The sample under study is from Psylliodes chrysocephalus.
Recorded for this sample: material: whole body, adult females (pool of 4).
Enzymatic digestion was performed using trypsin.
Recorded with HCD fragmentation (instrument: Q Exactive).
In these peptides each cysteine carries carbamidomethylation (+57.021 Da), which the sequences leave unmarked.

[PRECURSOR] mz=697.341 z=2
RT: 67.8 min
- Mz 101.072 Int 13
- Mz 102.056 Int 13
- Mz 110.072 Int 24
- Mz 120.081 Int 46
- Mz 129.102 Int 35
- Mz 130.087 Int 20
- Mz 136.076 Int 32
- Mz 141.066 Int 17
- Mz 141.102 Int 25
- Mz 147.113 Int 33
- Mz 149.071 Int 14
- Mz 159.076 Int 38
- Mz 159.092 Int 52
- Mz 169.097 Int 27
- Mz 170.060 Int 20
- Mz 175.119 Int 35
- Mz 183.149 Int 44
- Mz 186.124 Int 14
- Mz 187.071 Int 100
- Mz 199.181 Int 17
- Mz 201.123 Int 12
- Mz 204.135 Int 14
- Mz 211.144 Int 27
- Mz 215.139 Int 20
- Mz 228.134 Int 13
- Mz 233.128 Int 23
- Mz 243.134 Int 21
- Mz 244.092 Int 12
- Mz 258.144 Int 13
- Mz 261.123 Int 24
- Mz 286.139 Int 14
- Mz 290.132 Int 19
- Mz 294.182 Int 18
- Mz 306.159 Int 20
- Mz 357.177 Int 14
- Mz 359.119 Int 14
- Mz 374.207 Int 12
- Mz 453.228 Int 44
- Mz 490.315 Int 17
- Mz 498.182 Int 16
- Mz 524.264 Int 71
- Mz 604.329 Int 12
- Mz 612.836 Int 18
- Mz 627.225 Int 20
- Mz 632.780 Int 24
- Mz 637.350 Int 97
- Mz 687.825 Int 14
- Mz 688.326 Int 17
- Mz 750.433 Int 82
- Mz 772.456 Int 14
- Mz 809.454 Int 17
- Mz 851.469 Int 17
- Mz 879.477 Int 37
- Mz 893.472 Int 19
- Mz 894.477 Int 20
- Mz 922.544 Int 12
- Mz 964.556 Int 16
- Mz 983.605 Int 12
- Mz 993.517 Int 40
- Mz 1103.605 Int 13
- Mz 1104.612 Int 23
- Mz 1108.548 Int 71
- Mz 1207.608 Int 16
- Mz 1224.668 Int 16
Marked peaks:
E immonium 102.056
F immonium 120.081
a2 159.076
y1 175.119
b2 187.071
int EI-CO 215.139
int EI 243.134
int NE 244.092
a3 258.144
b3 286.139
y2 306.159
int NEI 357.177
int DNE 359.119
y3 453.228
b5-NH3 498.182
y4 524.264
b6-NH3 627.225
y5 637.350
y6 750.433
y7 879.477
y8 993.517
y9 1108.548
y10 1207.608
Peptide candidates: {"GEVDNEILAFMR": "near certain, 99%"}
Modified residues: none | Chemical formula: C60H96N16O20S | Monoisotopic mass: 1392.6708 Da | Bonds covered: 10 of 11 | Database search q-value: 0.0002 | Source protein: acylaminoacyl-peptidase (PSYICH_LOCUS15112, A0A9P0GGJ1) | Precursor neutral mass: 1392.667 Da | Stretches of unproven order: G1-E2